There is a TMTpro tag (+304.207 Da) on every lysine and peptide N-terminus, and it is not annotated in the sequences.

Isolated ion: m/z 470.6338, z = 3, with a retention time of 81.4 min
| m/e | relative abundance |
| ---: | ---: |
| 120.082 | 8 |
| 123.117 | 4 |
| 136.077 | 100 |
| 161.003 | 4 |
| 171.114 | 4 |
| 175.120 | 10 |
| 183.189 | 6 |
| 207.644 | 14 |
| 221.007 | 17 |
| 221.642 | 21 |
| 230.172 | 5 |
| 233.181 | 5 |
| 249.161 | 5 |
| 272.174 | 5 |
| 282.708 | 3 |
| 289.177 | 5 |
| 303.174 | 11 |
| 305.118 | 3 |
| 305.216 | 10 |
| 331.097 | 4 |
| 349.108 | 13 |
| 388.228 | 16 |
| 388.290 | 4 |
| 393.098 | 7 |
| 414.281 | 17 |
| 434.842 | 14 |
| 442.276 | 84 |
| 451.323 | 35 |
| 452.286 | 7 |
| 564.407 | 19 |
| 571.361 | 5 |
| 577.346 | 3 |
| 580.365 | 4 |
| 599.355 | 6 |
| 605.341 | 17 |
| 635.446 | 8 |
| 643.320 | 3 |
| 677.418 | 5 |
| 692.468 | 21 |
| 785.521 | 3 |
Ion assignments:
y1 451.323
y2 564.407
y2^2 282.708
y3 635.446
y4 692.468
b1 442.276
b1^2 221.642
b2 605.341
b2^2 303.174
b4^2 388.228
a1 414.281
a2 577.346
int LG 171.114
Y immonium 136.077
cleaved tag 305.216
Top candidate: HYLGALK (very strong, 99%)
Mods: only the fixed ones; Formula: C54[13C]14H110N12[15N]4O15; Calculated mass: 1408.8688 Da; Share of listed intensity explained: 69%; Protein match: Phosphatidylinositol glycan anchor biosynthesis, class G (Pigg, D3Z3Y1); Location: 411-417; Species: Mus musculus; Observed mass: 1408.880 Da; Order not shown by the fragments: none

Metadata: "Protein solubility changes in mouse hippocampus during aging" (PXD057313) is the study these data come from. This sample is of Mus musculus origin. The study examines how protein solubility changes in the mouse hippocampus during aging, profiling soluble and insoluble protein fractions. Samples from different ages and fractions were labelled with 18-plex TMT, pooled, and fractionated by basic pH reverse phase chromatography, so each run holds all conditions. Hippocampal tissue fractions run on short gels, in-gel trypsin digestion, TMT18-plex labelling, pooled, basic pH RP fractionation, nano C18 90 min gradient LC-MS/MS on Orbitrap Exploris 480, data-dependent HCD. Sample details: run type: fraction series; material: hippocampus; fraction: 20. The proteins were cleaved with trypsin. Setup: Orbitrap Exploris 480, HCD.